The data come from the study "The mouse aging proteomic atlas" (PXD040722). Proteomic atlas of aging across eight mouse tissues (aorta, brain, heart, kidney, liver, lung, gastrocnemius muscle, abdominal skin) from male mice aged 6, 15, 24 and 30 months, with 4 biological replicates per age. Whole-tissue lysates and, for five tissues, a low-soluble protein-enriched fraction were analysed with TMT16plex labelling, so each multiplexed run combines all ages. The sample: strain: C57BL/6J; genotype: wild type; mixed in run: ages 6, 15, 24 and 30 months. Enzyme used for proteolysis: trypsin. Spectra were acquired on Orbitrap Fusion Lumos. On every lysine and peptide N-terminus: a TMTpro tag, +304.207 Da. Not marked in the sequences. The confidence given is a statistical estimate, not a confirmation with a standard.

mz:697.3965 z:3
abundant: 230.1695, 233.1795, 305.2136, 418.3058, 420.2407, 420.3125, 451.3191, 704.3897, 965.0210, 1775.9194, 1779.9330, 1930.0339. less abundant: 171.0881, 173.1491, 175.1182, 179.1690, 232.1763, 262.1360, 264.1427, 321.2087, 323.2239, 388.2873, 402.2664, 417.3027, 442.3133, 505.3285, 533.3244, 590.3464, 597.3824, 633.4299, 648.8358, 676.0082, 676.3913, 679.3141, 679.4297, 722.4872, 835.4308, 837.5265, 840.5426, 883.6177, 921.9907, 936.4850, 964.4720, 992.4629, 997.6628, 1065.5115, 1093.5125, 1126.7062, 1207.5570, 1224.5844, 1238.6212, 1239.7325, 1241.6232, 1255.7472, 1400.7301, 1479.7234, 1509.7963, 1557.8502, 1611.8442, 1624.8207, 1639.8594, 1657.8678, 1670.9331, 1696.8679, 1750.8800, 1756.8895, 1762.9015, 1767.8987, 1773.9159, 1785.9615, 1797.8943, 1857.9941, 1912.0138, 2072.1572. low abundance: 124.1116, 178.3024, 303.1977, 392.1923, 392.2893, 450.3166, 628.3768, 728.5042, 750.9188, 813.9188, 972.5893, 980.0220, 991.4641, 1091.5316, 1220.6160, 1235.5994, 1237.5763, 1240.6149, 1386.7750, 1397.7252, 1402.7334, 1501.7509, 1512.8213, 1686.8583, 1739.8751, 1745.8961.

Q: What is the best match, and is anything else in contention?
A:
1) DLGNMEENKK [99%]

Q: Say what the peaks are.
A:
451.3191  y1
883.6177  y2
442.3133  y2++
997.6628  y3
1126.7062  y4
1255.7472  y5
628.3768  y5++
750.9188  y7++
1557.8502  y8
1670.9331  y9
420.2407  b1
533.3244  b2
590.3464  b3
704.3897  b4
835.4308  b5
964.4720  b6
1093.5125  b7
1207.5570  b8
1639.8594  b9
505.3285  a2
676.3913  a4
1065.5115  a7
305.2136  cleaved tag

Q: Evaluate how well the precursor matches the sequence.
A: A theoretical m/z of 697.3959 puts the error at +0.8 ppm.

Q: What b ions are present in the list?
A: b1, b2, b3, b4, b5, b6, b7, b8 and b9.

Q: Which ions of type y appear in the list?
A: y1, y2, y3, y4, y5, y7, y8 and y9.